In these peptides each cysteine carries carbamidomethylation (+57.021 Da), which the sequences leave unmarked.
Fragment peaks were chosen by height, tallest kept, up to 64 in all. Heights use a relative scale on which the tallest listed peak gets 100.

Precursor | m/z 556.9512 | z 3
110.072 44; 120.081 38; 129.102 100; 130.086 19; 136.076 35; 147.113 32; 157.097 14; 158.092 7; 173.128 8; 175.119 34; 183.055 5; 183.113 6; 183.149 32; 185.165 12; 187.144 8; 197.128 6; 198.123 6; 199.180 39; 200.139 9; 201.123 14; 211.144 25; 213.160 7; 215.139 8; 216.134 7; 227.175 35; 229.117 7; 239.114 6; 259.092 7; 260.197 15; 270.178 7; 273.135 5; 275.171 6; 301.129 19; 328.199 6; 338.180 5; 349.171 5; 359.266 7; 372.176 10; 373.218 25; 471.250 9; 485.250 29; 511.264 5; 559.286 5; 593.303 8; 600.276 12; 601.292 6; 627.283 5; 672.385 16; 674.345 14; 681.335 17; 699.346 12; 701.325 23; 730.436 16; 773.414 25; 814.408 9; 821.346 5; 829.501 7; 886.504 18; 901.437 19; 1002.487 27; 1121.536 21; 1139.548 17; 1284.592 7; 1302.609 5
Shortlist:
1. GVPLYHTSLTDFYR (99%)
Modifications: none; Neutral mass: 1667.832 Da
Peak assignments: 175.119 y(1), 338.180 y(2), 485.250 y(3), 600.276 y(4), 701.325 y(5), 814.408 y(6), 901.437 y(7), 1002.487 y(8), 1139.548 y(9), 1302.609 y(10), 157.097 b(2), 158.092 y(1)-NH3, 1121.536 y(9)-H2O, 1284.592 y(10)-H2O, 699.346 y(11)-H2O++, 129.102 a(2), 173.128 internal-SL-CO, 183.113 internal-SL-H2O, 183.149 internal-PL-CO, 187.144 internal-LT-CO, 197.128 internal-VP, 201.123 internal-SL, 211.144 internal-PL, 215.139 internal-LT, 239.114 internal-HT, 273.135 internal-YH-CO, 301.129 internal-YH, 511.264 internal-PLYH, 110.072 imm. H, 120.081 imm. F, 136.076 imm. Y

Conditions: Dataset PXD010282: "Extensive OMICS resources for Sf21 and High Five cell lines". Species listed for the study: Spodoptera frugiperda and Trichoplusia ni. Sample details: strain: Sf21; material: cells; extract: tryptic peptides, high pH reversed-phase prefractionated; method: MaxQuant Andromeda peak list, HCD FTMS. Proteins were proteolysed with trypsin. The software merged each recognised isotope cluster into one peak at charge 1.